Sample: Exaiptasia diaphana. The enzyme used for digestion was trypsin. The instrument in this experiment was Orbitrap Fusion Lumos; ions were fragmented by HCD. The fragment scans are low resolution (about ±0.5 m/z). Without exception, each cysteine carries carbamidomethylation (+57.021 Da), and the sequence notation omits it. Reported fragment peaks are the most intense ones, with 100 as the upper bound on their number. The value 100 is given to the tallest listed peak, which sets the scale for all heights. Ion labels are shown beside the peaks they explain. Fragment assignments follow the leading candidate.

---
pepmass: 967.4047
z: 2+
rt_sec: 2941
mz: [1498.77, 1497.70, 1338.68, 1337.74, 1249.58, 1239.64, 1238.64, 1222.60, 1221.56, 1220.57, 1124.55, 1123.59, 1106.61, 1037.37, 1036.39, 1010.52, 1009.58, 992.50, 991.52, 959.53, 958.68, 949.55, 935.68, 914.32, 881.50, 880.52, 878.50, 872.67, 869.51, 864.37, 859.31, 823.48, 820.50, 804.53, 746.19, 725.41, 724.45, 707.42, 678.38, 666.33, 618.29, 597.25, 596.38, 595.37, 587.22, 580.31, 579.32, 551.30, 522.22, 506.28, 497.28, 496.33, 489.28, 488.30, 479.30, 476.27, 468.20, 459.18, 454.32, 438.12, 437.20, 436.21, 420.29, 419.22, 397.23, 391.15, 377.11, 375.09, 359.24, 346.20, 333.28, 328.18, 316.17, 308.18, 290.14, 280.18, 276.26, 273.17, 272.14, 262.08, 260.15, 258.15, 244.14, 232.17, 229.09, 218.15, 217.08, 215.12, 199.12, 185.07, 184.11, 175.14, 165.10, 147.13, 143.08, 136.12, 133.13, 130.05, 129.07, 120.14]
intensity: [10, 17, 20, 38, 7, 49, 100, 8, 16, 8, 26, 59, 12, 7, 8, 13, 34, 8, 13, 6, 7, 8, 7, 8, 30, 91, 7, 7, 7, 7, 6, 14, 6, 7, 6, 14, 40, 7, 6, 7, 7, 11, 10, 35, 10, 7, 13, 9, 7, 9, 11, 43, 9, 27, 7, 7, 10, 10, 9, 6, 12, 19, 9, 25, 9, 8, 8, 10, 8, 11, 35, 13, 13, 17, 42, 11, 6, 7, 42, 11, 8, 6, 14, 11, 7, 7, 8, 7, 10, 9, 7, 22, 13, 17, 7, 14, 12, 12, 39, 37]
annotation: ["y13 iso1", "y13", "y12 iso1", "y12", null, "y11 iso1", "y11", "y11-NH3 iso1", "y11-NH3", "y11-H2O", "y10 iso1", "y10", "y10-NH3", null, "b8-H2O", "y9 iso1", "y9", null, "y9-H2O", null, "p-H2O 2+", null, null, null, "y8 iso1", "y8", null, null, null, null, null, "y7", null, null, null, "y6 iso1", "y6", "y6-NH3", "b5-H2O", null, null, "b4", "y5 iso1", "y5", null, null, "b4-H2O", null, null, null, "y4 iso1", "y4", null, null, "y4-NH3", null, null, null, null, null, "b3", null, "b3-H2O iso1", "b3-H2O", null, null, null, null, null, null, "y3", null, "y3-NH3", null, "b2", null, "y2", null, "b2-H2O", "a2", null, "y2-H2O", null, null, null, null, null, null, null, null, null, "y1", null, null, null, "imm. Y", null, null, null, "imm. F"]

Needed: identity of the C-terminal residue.
R, that is, arginine.

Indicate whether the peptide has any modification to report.
Nope.

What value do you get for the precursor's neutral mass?
Mass (neutral) 1932.795 Da, computed as (m/z − 1.00728) × 2.

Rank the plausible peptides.
ECFCVDNEGVEVYGTR, 99%

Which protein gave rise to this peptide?
Uncharacterized protein (A0A913YK56), residues 613 to 628.

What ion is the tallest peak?
The identity of the m/z 1238.64 peak is y11: the last 11 residues (DNEGVEVYGTR), charge 1+.

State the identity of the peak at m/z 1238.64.
That peak, m/z 1238.64, is y11: the last 11 residues (DNEGVEVYGTR), charge 1+.